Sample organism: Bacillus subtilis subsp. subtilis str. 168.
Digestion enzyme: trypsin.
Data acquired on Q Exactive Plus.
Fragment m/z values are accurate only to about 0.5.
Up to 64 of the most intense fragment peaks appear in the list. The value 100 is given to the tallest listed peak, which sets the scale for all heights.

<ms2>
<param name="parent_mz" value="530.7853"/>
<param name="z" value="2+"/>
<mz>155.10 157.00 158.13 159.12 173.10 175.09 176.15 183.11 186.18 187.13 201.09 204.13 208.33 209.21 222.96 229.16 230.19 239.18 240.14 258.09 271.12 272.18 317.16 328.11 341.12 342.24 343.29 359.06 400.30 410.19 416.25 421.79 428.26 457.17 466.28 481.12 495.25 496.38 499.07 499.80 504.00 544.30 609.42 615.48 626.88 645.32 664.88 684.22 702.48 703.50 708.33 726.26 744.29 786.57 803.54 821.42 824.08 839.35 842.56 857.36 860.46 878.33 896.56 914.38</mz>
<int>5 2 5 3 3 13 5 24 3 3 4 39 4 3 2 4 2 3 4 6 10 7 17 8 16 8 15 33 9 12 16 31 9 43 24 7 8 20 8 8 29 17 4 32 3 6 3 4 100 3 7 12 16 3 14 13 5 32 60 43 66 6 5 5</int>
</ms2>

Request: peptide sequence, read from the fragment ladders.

From precursor m/z 530.7853 and charge 2+, the neutral mass comes to 1059.556 Da.

y-ion ladder, read starting at the C-terminus, from H2O plus a proton (19.018):
y2 204.13: +185.11 = a gap, perhaps A + N, or G + K/Q
y3 317.16: +113.03 = L/I
y4 416.25: +99.09 = V
y5 544.30: +128.05 = K/Q
y6 615.48: +71.18 = A
y7 702.48: +87.00 = S
y8 803.54: +101.06 = T
y9 860.46: +56.92 = G
What remains between the final y ion and the whole peptide (MH+)? 200.10 = a gap, perhaps A + E, or L/I + S, or T + V

b-ion ladder, read starting at the N-terminus, from a single proton (1.007):
b2 201.09: +200.08 = a gap, perhaps A + E, or L/I + S, or T + V
b3 258.09: +57.00 = G
b4 359.06: +100.97 = T
b? 645.32: +286.26 = an unassigned stretch
b? 744.29: +98.97 = V
b? 857.36: +113.07 = L/I
b? 914.38: +57.02 = G
The gap from the last b ion to the whole peptide (MH+, less water) is 128.17, which corresponds to K/Q

Reading, N- to C-terminus: [200.08 Da]GTSA(K/Q)VLG(K/Q) (unresolved stretches are given as masses). Read L as L or I.

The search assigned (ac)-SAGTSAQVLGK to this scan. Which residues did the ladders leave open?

200.08: (ac)-SA, 200.080 by calculation
Calculated mass 1059.556 Da; observed 1059.556 Da.

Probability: 85%
Explained peaks: 204.13 -> y2 | 317.16 -> y3 | 416.25 -> y4 | 544.30 -> y5 | 615.48 -> y6 | 702.48 -> y7 | 803.54 -> y8 | 860.46 -> y9 | 466.28 -> y10²⁺ | 201.09 -> b2 | 258.09 -> b3 | 359.06 -> b4 | 645.32 -> b7 | 744.29 -> b8 | 857.36 -> b9 | 914.38 -> b10 | 186.18 -> y2-H2O | 187.13 -> y2-NH3 | 183.11 -> b2-H2O | 240.14 -> b3-H2O | 341.12 -> b4-H2O | 726.26 -> b8-H2O | 839.35 -> b9-H2O | 896.56 -> b10-H2O | 173.10 -> a2 | 703.50 -> y7+i